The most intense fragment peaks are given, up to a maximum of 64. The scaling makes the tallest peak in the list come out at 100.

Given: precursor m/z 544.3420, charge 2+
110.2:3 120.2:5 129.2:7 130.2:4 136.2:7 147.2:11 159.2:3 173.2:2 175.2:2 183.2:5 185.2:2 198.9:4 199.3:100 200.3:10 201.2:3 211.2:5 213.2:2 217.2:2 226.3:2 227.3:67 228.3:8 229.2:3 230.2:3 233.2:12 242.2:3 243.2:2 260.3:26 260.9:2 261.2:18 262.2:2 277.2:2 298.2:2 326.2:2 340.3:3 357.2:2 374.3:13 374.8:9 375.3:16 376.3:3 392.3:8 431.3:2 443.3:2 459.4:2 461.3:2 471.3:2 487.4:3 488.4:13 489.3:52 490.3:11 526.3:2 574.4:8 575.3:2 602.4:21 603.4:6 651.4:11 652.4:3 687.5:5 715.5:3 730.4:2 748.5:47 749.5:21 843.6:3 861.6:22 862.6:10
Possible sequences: {"LILPYLDIK": "99%"}
PTMs: none; Chemical formula: C54H90N10O13; Theoretical neutral mass: 1086.6689 Da; Matched intensity: 60%; Bond coverage: 7 of 8; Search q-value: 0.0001; Protein's organism: Apis mellifera
Annotation:
110.2 3 none
120.2 5 none
129.2 7 y1-H2O
130.2 4 none
136.2 7 imm. Y
147.2 11 y1
159.2 3 none
173.2 2 none
175.2 2 none
183.2 5 none
185.2 2 none
198.9 4 none
199.3 100 a2
200.3 10 none
201.2 3 none
211.2 5 none
213.2 2 none
217.2 2 none
226.3 2 none
227.3 67 b2
228.3 8 none
229.2 3 none
230.2 3 none
233.2 12 none
242.2 3 y2-H2O
243.2 2 none
260.3 26 y2
260.9 2 none
261.2 18 none
262.2 2 none
277.2 2 none
298.2 2 none
326.2 2 y5++
340.3 3 b3
357.2 2 none
374.3 13 none
374.8 9 y6++
375.3 16 y3
376.3 3 y3 isotope
392.3 8 none
431.3 2 none
443.3 2 none
459.4 2 none
461.3 2 none
471.3 2 none
487.4 3 none
488.4 13 y4
489.3 52 none
490.3 11 none
526.3 2 none
574.4 8 none
575.3 2 none
602.4 21 none
603.4 6 none
651.4 11 y5
652.4 3 y5 isotope
687.5 5 none
715.5 3 none
730.4 2 y6-H2O
748.5 47 y6
749.5 21 y6 isotope
843.6 3 y7-H2O
861.6 22 y7
862.6 10 y7 isotope

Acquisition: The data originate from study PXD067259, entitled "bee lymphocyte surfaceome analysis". The sample under study is from Apis mellifera. Recorded for this sample: material: hemocytes; extract: cell-surface tryptic shaving peptides. Digest: trypsin. Instrument used: Orbitrap Exploris 240. Fragmentation used: HCD. Expect fragment mass errors of up to 0.5 m/z.